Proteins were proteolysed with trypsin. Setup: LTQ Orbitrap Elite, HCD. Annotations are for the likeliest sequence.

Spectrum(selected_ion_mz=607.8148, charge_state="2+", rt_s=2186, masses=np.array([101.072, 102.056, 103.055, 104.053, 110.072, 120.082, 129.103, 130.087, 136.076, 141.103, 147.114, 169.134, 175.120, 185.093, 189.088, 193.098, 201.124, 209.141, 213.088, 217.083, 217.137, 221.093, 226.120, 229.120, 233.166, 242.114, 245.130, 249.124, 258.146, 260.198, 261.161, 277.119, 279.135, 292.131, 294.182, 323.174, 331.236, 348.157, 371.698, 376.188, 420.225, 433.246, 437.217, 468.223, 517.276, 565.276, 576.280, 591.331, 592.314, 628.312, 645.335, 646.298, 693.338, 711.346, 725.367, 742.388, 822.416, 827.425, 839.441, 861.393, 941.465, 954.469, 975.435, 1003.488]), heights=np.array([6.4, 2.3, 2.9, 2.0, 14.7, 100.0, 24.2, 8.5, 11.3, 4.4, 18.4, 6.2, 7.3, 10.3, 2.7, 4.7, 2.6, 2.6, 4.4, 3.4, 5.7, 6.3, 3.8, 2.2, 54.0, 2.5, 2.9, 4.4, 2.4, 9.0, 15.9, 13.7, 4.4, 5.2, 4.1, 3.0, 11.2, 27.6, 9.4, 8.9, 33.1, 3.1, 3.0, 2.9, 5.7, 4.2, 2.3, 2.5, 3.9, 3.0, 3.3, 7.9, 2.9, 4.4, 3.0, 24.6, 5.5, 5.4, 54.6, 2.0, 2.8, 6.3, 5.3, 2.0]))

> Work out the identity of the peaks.
m/z 147.114: y1 +K
m/z 517.276: y4 +NQQ
m/z 645.335: y5 +Q
m/z 323.174: y5++
m/z 742.388: y6 +P
m/z 371.698: y6++
m/z 839.441: y7 +P
m/z 420.225: y7++
m/z 954.469: y8 +D
m/z 261.161: b2 +FL
m/z 376.188: b3 +D
m/z 129.103: y1-H2O
m/z 130.087: y1-NH3
m/z 258.146: y2-NH3
m/z 628.312: y5-NH3
m/z 725.367: y6-NH3
m/z 822.416: y7-NH3
m/z 233.166: a2
m/z 185.093: internal DP-CO
m/z 201.124: internal LD-CO
m/z 213.088: internal DP
m/z 226.120: internal PQ
m/z 229.120: internal LD
m/z 437.217: internal PPQN
m/z 468.223: internal PQNQ
m/z 565.276: internal PPQNQ
m/z 693.338: internal PPQNQQ
m/z 101.072: immonium Q
m/z 120.082: immonium F

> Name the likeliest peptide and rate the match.
FLDPPQNQQK (99%)

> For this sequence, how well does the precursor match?
The deviation from the calculated m/z of 607.8118 is +4.9 ppm.

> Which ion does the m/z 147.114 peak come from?
Ion: y1. m/z: 147.114. Corresponds to the last residue (K), charge 1+.

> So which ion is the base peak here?
m/z 120.082 = immonium F; the immonium ion of phenylalanine.